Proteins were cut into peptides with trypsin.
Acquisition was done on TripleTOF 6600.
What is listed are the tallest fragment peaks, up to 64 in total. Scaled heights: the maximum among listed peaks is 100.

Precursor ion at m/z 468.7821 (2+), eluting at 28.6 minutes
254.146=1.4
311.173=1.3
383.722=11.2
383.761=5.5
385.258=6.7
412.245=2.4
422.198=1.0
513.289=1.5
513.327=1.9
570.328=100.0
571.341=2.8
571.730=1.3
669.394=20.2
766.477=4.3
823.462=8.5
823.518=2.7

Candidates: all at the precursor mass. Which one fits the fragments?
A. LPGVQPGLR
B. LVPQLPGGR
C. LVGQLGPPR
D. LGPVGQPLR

Answer: D

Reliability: 0.99
Fragment annotation:
- 570.33: y5
- 669.39: y6
- 383.72: y7++
- 823.46: y8
- 385.26: y3
- 766.48: y7
- 571.34: y5 isotope
- 412.25: y8++
- 513.33: y4
- 254.15: internal GPV
- 311.17: internal GPVG